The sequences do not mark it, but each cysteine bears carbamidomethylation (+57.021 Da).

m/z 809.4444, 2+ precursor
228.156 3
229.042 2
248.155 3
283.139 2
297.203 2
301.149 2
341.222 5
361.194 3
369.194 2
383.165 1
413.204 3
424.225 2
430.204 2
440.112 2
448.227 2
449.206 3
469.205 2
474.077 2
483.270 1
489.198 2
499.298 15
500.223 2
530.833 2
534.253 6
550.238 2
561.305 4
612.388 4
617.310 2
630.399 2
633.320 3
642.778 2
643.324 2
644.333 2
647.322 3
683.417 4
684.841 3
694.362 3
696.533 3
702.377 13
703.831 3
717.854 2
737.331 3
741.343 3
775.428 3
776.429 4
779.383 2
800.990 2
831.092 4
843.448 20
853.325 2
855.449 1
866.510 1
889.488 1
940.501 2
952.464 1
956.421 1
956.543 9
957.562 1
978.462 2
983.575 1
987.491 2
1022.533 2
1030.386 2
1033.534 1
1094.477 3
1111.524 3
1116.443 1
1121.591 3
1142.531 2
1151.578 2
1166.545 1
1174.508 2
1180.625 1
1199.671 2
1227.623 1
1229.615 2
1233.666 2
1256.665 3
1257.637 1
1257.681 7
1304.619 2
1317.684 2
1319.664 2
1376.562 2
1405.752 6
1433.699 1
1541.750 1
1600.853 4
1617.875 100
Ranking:
#1 TLFGDKLCAIPNLR: 0.99
Modifications: only the fixed ones
Bond coverage: 9 of 13
Source protein: Albumin (Alb, P07724)
Position in protein: 92-105
Cleavage: one end was not made by the enzyme
Order not shown by the fragments: T1-L2, P11-R14
Peak assignments: prec at 1617.875 | y7 at 843.448 | y4 at 499.298 | y12++ at 702.377 | y8 at 956.543 | b5 at 534.253 | y5 at 612.388 | y6 at 683.417 | b7 at 775.428 | y11 at 1256.665 | b6-H2O at 644.333 | internal-GDK at 301.149 | y10 at 1199.671

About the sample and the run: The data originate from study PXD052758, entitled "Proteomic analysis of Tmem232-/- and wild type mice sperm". Species: Mus musculus. Proteins were cut into peptides with trypsin. Instrument for these spectra: timsTOF Pro. The peak lists were processed by MaxQuant, which moves fragments of known charge to their 1+ m/z.